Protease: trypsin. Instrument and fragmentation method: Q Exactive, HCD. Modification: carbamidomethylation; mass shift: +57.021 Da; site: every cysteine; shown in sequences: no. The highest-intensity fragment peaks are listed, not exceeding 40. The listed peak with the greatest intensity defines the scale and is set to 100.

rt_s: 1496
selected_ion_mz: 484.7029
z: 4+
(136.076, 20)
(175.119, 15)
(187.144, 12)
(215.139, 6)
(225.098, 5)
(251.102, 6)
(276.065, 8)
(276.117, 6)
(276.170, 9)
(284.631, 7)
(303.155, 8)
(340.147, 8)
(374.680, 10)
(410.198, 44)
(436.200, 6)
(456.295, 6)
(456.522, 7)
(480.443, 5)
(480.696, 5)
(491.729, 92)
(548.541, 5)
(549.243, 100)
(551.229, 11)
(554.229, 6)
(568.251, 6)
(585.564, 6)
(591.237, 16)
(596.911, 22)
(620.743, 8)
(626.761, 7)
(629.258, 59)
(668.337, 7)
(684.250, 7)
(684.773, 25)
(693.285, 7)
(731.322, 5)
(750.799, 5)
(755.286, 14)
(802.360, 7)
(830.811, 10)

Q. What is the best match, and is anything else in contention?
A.
1. FKCDQCDYACRQER: 99%

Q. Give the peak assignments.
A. 175.12 y_1+; 374.68 y_5++; 410.20 y_6++; 491.73 y_7++; 549.24 y_8++; 629.26 y_9++; 693.29 y_10++; 750.80 y_11++; 830.81 y_12++; 596.91 y_13+++; 276.17 b_2+; 436.20 b_3+; 551.23 b_4+; 276.12 b_4++; 340.15 b_5++; 731.32 y_5-NH3+; 802.36 y_6-NH3+; 620.74 y_9-NH3++; 684.77 y_10-NH3++; 480.44 precursor-NH3++++; 276.07 internal-CD; 136.08 imm(Y); 480.70 precursor-NH3++++ 13C

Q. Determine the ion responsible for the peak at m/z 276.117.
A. mz=276.117; ion=b_4++; description=the first 4 residues (FKCD), charge 2+

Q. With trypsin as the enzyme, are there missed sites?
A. 2, after K2 and R11.

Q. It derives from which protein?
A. Transcriptional repressor CTCF (CTCF, P49711), residues 495 to 508.

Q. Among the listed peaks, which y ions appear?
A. y1, y5, y6, y7, y8, y9, y10, y11, y12 and y13.